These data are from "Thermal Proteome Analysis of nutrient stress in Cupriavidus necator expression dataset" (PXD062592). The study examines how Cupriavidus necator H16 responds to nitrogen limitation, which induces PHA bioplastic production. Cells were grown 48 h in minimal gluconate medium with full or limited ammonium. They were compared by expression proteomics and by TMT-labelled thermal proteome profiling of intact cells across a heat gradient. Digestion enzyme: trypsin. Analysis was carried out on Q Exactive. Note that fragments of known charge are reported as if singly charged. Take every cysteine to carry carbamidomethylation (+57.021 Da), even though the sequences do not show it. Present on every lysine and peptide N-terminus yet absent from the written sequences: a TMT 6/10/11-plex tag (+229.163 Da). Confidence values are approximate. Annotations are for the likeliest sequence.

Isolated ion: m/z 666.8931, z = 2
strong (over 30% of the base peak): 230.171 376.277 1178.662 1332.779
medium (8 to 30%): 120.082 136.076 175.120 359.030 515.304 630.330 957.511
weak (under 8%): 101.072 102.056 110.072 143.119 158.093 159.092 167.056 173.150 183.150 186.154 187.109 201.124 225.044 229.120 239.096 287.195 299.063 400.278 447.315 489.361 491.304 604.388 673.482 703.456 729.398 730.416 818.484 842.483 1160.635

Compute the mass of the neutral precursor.
1331.772 Da, where the mass equals 2 times (m/z − 1.00728).

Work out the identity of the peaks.
376.28 [y1]; 491.30 [y2]; 604.39 [y3]; 703.46 [y4]; 818.48 [y5]; 287.20 [b1]; 400.28 [b2]; 515.30 [b3]; 630.33 [b4]; 729.40 [b5]; 842.48 [b6]; 957.51 [b7]; 1332.78 [precursor]; 230.17 [cleaved tag]

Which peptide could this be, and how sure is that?
GIDDVLDK (confidence 0.99)

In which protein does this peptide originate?
Phosphoenolpyruvate synthase (ppsA, Q0KA33), residues 154 to 161.

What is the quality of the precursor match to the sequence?
Theory gives m/z 666.8924; the error is then +1.1 ppm.

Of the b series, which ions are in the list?
b1, b2, b3, b4, b5, b6 and b7.